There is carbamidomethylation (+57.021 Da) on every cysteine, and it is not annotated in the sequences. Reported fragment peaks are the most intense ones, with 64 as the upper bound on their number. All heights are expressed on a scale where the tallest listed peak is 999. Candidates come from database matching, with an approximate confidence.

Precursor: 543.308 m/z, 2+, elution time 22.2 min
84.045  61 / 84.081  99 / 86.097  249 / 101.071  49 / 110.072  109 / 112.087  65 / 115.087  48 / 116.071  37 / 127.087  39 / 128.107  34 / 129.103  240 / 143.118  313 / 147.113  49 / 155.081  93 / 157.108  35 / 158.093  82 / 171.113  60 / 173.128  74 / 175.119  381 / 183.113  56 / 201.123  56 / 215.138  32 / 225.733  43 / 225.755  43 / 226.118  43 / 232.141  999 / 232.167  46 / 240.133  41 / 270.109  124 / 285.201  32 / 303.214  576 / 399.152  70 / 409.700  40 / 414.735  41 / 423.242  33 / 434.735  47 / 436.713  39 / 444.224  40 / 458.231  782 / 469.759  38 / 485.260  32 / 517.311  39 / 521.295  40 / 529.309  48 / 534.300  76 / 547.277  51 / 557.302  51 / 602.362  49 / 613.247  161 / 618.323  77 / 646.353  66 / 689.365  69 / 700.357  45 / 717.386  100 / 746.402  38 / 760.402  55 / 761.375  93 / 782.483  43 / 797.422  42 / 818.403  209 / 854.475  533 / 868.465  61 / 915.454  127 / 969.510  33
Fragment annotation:
| m/z | ion |
|---|---|
| 175.119 | y1 +R |
| 232.141 | y2 +G |
| 444.224 | y4 +PD |
| 557.302 | y5 +L |
| 201.123 | b2 +VT |
| 529.309 | b5 +ATR |
| 854.475 | b8 +LPD |
| 157.108 | y1-H2O |
| 158.093 | y1-NH3 |
| 797.422 | y7-NH3 |
| 868.465 | y8-NH3 |
| 434.735 | y8-NH3++ |
| 969.510 | y9-NH3 |
| 485.260 | y9-NH3++ |
| 183.113 | b2-H2O |
| 173.128 | a2 |
| 534.300 | precursor-H2O++ |
| 270.109 | internal PDG |
| 86.097 | immonium L/I |
| 112.087 | immonium R-NH3 |
Peptide candidates:
* VTATRLPDGR, 99%
Elemental formula: C45H80N16O15
Calculated monoisotopic mass: 1084.5989 Da
Intensity explained: 41%
Cleavages seen: 5 of 9
Species: Streptomyces peucetius
Order taken from the database: V1-T2, A3-R5, P7-D8
Probably mixed in: GLPGDEVDKR (2+, m/z 543.29): b2 171.113, y2 303.214, y4 517.311, y5 646.353, y6 761.375, y7 818.403, y8 915.454

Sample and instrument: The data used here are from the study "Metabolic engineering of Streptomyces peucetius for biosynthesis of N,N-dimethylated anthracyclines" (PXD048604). Source organism: Streptomyces peucetius subsp. caesius. Proteolytic enzyme: trypsin. Instrument = Q Exactive HF; fragmentation = HCD.